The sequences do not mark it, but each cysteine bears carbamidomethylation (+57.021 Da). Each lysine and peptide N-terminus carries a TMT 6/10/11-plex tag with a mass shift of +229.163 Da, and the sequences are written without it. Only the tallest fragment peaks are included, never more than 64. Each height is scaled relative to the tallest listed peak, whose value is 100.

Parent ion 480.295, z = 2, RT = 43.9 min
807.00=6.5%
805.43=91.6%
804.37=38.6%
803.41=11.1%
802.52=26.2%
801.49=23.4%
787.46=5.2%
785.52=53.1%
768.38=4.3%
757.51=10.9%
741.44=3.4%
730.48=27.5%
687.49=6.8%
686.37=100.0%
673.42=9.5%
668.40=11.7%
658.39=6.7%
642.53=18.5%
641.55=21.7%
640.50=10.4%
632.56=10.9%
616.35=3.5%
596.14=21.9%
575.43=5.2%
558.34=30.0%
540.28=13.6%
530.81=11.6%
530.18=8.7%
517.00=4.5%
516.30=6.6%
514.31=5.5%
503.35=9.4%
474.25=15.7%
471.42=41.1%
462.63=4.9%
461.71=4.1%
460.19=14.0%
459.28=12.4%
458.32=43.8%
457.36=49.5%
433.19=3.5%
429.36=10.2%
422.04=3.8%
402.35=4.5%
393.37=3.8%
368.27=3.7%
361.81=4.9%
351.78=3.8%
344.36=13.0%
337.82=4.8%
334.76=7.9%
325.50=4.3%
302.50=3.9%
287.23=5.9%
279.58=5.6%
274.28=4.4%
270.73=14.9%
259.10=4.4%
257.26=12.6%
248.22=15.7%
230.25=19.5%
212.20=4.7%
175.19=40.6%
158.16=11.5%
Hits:
- GGITQVR (99%)
Elemental formula: C38[13C]4H75N12[15N]O12; Calculated monoisotopic mass: 958.5763 Da; Intensity explained: 42%; Cleavages seen: 6 of 6; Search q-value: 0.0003; Species: Paratrimastix pyriformis; Neutral mass: 958.575 Da; Stretches of unproven order: none
Labelled peaks:
807.00=6.5% ?
805.43=91.6% ?
804.37=38.6% ?
803.41=11.1% ?
802.52=26.2% ?
801.49=23.4% ?
787.46=5.2% ?
785.52=53.1% b(6)
768.38=4.3% ?
757.51=10.9% a(6)
741.44=3.4% ?
730.48=27.5% ?
687.49=6.8% b(5) M+1
686.37=100.0% b(5)
673.42=9.5% y(6)
668.40=11.7% b(5)-H2O
658.39=6.7% ?
642.53=18.5% ?
641.55=21.7% ?
640.50=10.4% ?
632.56=10.9% ?
616.35=3.5% y(5)
596.14=21.9% ?
575.43=5.2% ?
558.34=30.0% b(4)
540.28=13.6% ?
530.81=11.6% ?
530.18=8.7% ?
517.00=4.5% ?
516.30=6.6% ?
514.31=5.5% ?
503.35=9.4% y(4)
474.25=15.7% ?
471.42=41.1% precursor-H2O^2
462.63=4.9% ?
461.71=4.1% ?
460.19=14.0% ?
459.28=12.4% ?
458.32=43.8% ?
457.36=49.5% b(3)
433.19=3.5% ?
429.36=10.2% a(3)
422.04=3.8% ?
402.35=4.5% y(3)
393.37=3.8% ?
368.27=3.7% ?
361.81=4.9% ?
351.78=3.8% ?
344.36=13.0% b(2)
337.82=4.8% ?
334.76=7.9% ?
325.50=4.3% ?
302.50=3.9% ?
287.23=5.9% b(1)
279.58=5.6% ?
274.28=4.4% y(2)
270.73=14.9% ?
259.10=4.4% ?
257.26=12.6% y(2)-NH3
248.22=15.7% ?
230.25=19.5% ?
212.20=4.7% ?
175.19=40.6% y(1)
158.16=11.5% y(1)-NH3

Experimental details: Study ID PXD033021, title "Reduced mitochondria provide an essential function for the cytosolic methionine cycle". Organism(s): Paratrimastix pyriformis. Sample details: material: cells; tmt channels: differential centrifugation subcellular fractions (LOPIT). Digestion protease: trypsin. The mass spectrometer used was Orbitrap Fusion, with CID as the fragmentation method. MS2 resolution: low (0.5 m/z tolerance).